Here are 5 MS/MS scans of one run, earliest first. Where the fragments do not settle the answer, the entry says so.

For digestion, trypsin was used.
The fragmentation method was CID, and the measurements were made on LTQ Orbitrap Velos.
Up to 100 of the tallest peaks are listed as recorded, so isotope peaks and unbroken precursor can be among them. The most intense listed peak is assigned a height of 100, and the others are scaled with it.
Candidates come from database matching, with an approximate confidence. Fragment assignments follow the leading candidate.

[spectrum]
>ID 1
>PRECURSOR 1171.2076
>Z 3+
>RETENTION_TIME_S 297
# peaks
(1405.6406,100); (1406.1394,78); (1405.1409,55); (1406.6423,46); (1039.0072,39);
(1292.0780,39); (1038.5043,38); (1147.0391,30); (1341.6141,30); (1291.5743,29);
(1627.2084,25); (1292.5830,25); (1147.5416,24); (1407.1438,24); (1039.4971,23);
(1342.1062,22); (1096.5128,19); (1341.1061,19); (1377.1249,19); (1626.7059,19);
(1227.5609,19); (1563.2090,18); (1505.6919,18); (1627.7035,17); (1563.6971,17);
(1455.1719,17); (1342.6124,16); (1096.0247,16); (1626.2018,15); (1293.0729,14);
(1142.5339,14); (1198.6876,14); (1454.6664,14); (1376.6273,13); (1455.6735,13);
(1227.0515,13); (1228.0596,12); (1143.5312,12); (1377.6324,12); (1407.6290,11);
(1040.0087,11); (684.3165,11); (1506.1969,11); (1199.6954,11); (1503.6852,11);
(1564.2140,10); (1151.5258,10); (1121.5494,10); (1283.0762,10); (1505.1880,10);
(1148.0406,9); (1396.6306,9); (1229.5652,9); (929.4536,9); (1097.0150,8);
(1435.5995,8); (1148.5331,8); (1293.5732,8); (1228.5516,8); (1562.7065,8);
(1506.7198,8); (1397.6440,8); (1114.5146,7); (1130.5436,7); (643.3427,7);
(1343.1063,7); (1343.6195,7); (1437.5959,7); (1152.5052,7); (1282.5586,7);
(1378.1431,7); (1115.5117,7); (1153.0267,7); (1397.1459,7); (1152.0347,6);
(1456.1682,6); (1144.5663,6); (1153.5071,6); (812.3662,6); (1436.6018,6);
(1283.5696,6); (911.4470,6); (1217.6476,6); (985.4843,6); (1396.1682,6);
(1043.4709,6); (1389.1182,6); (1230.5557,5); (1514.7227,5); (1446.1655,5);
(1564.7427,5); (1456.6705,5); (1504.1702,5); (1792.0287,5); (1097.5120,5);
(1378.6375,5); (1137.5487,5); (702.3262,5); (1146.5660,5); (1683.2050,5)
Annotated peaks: [(985.4843, "y(9)"), (1114.5146, "y(10)"), (1229.5652, "y(11)"), (1514.7227, "y(14)"), (1038.5043, "y(19)++"), (1096.0247, "y(20)++"), (1227.0515, "y(22)++"), (1291.5743, "y(23)++"), (1341.1061, "y(24)++"), (1376.6273, "y(25)++"), (1405.1409, "y(26)++"), (1454.6664, "y(27)++"), (1505.1880, "y(28)++"), (1562.7065, "y(29)++"), (702.3262, "b(7)"), (929.4536, "b(10)"), (1435.5995, "b(14)"), (1389.1182, "b(27)++"), (1626.2018, "b(31)++"), (1096.5128, "y(10)-H2O"), (1153.0267, "y(21)-NH3++"), (1282.5586, "y(23)-H2O++"), (1396.6306, "y(26)-NH3++"), (684.3165, "b(7)-H2O"), (812.3662, "b(9)-H2O"), (911.4470, "b(10)-H2O"), (1283.0762, "b(25)-H2O++"), (1039.0072, "y(19)++ iso1"), (1097.5120, "y(10)-H2O iso1"), (1115.5117, "y(10) iso1"), (1227.5609, "y(22)++ iso1"), (1228.0596, "y(22)++ iso2"), (1228.5516, "y(22)++ iso3"), (1283.5696, "b(25)-H2O++ iso1"), (1292.0780, "y(23)++ iso1"), (1292.5830, "y(23)++ iso2"), (1341.6141, "y(24)++ iso1"), (1342.1062, "y(24)++ iso2"), (1342.6124, "y(24)++ iso3"), (1377.1249, "y(25)++ iso1"), (1377.6324, "y(25)++ iso2"), (1378.1431, "y(25)++ iso3"), (1405.6406, "y(26)++ iso1"), (1406.1394, "y(26)++ iso2"), (1406.6423, "y(26)++ iso3"), (1436.6018, "b(14) iso1"), (1437.5959, "b(14) iso2"), (1455.1719, "y(27)++ iso1"), (1455.6735, "y(27)++ iso2"), (1456.1682, "y(27)++ iso3"), (1505.6919, "y(28)++ iso1"), (1506.1969, "y(28)++ iso2"), (1563.2090, "y(29)++ iso1"), (1626.7059, "b(31)++ iso1"), (1627.2084, "b(31)++ iso2"), (1627.7035, "b(31)++ iso3")]
Ranking:
#1 ASDIDTVGAVEMMDPDHVIATLDEGGHLDMDLK at M+1 | secure, 99%
Explained intensity: 70%

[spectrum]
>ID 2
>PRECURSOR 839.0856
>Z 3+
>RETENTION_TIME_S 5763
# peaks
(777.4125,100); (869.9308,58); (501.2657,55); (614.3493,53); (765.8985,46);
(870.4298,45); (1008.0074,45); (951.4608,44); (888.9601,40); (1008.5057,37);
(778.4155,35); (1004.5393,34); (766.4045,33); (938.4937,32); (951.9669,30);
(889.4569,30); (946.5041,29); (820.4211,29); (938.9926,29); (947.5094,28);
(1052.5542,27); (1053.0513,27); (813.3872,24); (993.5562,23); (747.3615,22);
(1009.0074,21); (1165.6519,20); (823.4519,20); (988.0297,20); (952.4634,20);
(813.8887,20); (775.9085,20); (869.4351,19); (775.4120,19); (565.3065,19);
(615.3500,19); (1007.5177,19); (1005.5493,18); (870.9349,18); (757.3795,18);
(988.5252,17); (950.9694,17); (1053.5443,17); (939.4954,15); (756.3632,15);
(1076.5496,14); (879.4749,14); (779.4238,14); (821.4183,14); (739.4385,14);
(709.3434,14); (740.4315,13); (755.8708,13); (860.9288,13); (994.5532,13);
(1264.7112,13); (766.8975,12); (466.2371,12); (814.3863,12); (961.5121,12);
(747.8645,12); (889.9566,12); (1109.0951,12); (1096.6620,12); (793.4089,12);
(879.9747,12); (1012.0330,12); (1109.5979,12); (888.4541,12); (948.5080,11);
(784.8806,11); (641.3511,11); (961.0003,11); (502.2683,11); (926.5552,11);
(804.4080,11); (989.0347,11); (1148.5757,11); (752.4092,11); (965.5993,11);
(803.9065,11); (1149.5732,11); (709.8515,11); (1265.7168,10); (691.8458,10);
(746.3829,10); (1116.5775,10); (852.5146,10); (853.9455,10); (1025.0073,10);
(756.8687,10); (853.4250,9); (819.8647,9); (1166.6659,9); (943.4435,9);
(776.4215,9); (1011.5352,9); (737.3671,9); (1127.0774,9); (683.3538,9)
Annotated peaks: [(501.2657, "y(5)"), (614.3493, "y(6)"), (777.4125, "y(7)"), (1004.5393, "y(10)"), (746.3829, "y(14)++"), (691.8458, "b(12)++"), (756.3632, "b(13)++"), (784.8806, "b(14)++"), (813.3872, "b(15)++"), (869.9308, "b(16)++"), (951.4608, "b(17)++"), (1008.0074, "b(18)++"), (747.3615, "b(13)-H2O++"), (860.9288, "b(16)-H2O++"), (502.2683, "y(5) iso1"), (615.3500, "y(6) iso1"), (747.8645, "b(13)-H2O++ iso1"), (756.8687, "b(13)++ iso1"), (778.4155, "y(7) iso1"), (779.4238, "y(7) iso2"), (813.8887, "b(15)++ iso1"), (814.3863, "b(15)++ iso2"), (870.4298, "b(16)++ iso1"), (870.9349, "b(16)++ iso2"), (951.9669, "b(17)++ iso1"), (952.4634, "b(17)++ iso2"), (1005.5493, "y(10) iso1"), (1008.5057, "b(18)++ iso1"), (1009.0074, "b(18)++ iso2")]
Ranking:
#1 VFVSYAEEVEKTQ[Deamidated]GGLYIPDAAK | probable, 85%
#2 another sequence or form | outside chance, 15%
Mass error: -7.2 ppm; Explained intensity: 42%

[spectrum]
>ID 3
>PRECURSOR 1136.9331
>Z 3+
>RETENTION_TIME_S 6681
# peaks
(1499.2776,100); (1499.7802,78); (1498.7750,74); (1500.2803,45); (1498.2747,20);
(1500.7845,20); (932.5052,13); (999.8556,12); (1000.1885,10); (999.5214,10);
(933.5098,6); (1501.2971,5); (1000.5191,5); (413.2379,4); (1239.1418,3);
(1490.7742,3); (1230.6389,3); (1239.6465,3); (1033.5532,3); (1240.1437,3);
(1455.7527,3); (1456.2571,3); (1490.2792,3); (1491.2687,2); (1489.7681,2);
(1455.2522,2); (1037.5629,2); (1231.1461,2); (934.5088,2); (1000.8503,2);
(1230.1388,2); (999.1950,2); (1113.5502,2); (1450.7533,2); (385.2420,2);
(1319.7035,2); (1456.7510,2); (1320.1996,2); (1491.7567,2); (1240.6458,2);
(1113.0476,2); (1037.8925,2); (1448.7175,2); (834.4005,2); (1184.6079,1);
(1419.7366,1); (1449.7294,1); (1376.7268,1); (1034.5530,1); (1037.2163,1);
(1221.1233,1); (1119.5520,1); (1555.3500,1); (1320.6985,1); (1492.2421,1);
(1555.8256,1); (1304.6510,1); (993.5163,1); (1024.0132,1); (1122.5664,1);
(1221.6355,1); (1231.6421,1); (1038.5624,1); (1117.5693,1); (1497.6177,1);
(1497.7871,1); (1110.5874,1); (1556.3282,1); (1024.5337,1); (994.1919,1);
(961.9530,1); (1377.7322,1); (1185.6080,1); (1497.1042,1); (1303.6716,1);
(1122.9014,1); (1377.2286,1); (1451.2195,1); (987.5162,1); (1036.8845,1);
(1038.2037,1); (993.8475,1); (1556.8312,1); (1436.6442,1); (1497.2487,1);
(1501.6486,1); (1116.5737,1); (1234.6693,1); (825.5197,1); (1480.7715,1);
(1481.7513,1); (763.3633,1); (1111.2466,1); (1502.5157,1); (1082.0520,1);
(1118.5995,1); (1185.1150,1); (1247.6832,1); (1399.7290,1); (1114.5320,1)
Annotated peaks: [(932.5052, "y(8)"), (1033.5532, "y(9)"), (1247.6832, "y(11)"), (1419.7366, "y(13)"), (1184.6079, "y(22)++"), (1376.7268, "y(26)++"), (1498.7750, "y(28)++"), (1037.2163, "y(29)+++"), (413.2379, "b(4)"), (1239.1418, "b(24)++"), (1117.5693, "y(10)-NH3"), (1489.7681, "y(28)-H2O++"), (1024.5337, "b(10)-NH3"), (1230.1388, "b(24)-H2O++"), (385.2420, "a(4)"), (933.5098, "y(8) iso1"), (934.5088, "y(8) iso2"), (1034.5530, "y(9) iso1"), (1185.1150, "y(22)++ iso1"), (1185.6080, "y(22)++ iso2"), (1230.6389, "b(24)-H2O++ iso1"), (1231.1461, "b(24)-H2O++ iso2"), (1231.6421, "b(24)-H2O++ iso3"), (1239.6465, "b(24)++ iso1"), (1240.1437, "b(24)++ iso2"), (1240.6458, "b(24)++ iso3"), (1377.2286, "y(26)++ iso1"), (1377.7322, "y(26)++ iso2"), (1490.2792, "y(28)-H2O++ iso1"), (1490.7742, "y(28)-H2O++ iso2"), (1491.2687, "y(28)-H2O++ iso3"), (1499.2776, "y(28)++ iso1"), (1499.7802, "y(28)++ iso2"), (1500.2803, "y(28)++ iso3")]
Ranking:
#1 ADLIPFN[Deamidated]GLVYAESLKGSIGDLTTPPYDIISK | uncertain, 50%
#2 another sequence or form | uncertain, 50%

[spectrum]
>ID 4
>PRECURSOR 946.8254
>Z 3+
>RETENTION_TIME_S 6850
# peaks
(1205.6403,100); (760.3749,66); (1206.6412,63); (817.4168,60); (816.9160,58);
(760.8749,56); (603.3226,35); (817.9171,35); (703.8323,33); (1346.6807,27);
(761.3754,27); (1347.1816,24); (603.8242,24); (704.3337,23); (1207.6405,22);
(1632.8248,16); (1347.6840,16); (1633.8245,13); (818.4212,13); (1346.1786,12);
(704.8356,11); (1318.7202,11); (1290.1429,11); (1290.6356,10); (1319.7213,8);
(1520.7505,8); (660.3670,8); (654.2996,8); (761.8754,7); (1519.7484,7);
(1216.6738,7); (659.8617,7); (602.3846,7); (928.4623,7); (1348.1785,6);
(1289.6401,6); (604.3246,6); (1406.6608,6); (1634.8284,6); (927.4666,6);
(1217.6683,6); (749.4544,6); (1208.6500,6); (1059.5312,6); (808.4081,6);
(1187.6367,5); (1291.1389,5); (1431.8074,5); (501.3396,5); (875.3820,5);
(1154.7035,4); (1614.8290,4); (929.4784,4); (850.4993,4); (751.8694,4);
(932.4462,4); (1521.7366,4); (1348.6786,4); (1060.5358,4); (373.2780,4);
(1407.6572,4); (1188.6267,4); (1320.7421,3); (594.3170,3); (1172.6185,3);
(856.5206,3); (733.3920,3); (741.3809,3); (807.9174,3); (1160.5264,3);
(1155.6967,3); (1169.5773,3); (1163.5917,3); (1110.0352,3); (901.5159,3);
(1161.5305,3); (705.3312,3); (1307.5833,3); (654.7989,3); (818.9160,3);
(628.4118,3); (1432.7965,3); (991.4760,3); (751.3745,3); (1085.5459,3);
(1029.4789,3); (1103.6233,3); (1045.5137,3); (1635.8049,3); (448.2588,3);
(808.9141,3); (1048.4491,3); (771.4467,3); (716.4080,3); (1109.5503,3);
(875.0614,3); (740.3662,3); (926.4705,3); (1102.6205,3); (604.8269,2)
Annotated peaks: [(373.2780, "y(3)"), (501.3396, "y(4)"), (602.3846, "y(5)"), (749.4544, "y(6)"), (850.4993, "y(7)"), (1205.6403, "y(10)"), (603.3226, "y(10)++"), (1318.7202, "y(11)"), (659.8617, "y(11)++"), (1431.8074, "y(12)"), (716.4080, "y(12)++"), (1029.4789, "b(10)"), (1160.5264, "b(11)"), (1307.5833, "b(12)"), (1406.6608, "b(13)"), (1519.7484, "b(14)"), (1632.8248, "b(15)"), (1187.6367, "y(10)-H2O"), (594.3170, "y(10)-H2O++"), (1614.8290, "b(15)-H2O"), (603.8242, "y(10)++ iso1"), (604.3246, "y(10)++ iso2"), (604.8269, "y(10)++ iso3"), (660.3670, "y(11)++ iso1"), (1161.5305, "b(11) iso1"), (1206.6412, "y(10) iso1"), (1207.6405, "y(10) iso2"), (1208.6500, "y(10) iso3"), (1319.7213, "y(11) iso1"), (1407.6572, "b(13) iso1"), (1520.7505, "b(14) iso1"), (1633.8245, "b(15) iso1"), (1634.8284, "b(15) iso2")]
Ranking:
#1 VQELSTENGAMFVLLPEETFTQIIK at M+1 | secure, 99%
Explained intensity: 38%

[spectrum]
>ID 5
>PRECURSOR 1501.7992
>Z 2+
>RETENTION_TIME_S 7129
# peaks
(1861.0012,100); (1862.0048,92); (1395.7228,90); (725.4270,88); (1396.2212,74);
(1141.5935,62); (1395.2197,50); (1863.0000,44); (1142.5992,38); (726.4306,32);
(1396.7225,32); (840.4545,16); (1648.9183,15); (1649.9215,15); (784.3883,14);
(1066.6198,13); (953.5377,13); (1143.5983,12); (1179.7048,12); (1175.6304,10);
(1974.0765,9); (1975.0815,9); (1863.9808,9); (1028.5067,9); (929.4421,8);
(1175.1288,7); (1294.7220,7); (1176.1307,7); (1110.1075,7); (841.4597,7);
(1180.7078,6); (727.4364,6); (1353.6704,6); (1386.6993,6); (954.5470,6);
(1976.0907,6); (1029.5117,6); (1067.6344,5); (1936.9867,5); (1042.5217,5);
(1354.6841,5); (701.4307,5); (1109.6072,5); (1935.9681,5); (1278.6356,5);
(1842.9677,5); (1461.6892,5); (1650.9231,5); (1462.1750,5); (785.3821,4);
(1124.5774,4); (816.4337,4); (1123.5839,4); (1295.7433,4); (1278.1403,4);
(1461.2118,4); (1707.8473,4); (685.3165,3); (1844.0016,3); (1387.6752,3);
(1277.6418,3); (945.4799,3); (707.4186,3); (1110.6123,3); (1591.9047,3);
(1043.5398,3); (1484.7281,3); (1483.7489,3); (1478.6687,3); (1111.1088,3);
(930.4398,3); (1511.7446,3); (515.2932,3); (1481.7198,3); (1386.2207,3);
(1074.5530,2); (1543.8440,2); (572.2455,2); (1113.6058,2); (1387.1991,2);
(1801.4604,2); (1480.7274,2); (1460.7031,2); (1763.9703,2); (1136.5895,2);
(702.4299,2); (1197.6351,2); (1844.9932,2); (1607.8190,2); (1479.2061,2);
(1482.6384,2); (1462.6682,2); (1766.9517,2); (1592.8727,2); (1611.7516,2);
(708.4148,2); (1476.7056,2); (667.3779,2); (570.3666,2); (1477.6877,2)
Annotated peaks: [(515.2932, "y(5)"), (725.4270, "y(7)"), (840.4545, "y(8)"), (953.5377, "y(9)"), (1066.6198, "y(10)"), (1179.7048, "y(11)"), (1294.7220, "y(12)"), (1591.9047, "y(15)"), (1648.9183, "y(16)"), (1861.0012, "y(18)"), (1974.0765, "y(19)"), (1109.6072, "y(21)++"), (1175.1288, "y(22)++"), (1395.2197, "y(26)++"), (784.3883, "b(7)"), (1028.5067, "b(9)"), (1141.5935, "b(10)"), (1353.6704, "b(12)"), (1511.7446, "b(14)"), (1707.8473, "b(16)"), (1935.9681, "b(18)"), (707.4186, "y(7)-H2O"), (1386.6993, "y(26)-NH3++"), (1123.5839, "b(10)-H2O"), (1483.7489, "a(14)"), (726.4306, "y(7) iso1"), (727.4364, "y(7) iso2"), (841.4597, "y(8) iso1"), (954.5470, "y(9) iso1"), (1029.5117, "b(9) iso1"), (1110.1075, "y(21)++ iso1"), (1110.6123, "y(21)++ iso2"), (1111.1088, "y(21)++ iso3"), (1124.5774, "b(10)-H2O iso1"), (1142.5992, "b(10) iso1"), (1143.5983, "b(10) iso2"), (1175.6304, "y(22)++ iso1"), (1176.1307, "y(22)++ iso2"), (1180.7078, "y(11) iso1"), (1354.6841, "b(12) iso1"), (1387.1991, "y(26)-NH3++ iso1"), (1395.7228, "y(26)++ iso1"), (1396.2212, "y(26)++ iso2"), (1396.7225, "y(26)++ iso3"), (1649.9215, "y(16) iso1"), (1650.9231, "y(16) iso2"), (1862.0048, "y(18) iso1"), (1863.0000, "y(18) iso2"), (1936.9867, "b(18) iso1"), (1975.0815, "y(19) iso1"), (1976.0907, "y(19) iso2")]
Ranking:
#1 IVPVEDMPFLPDGTPVDIILN[Deamidated]PLGVPSR at M+1 | probable, 85%
#2 another sequence or form | outside chance, 15%
Explained intensity: 87%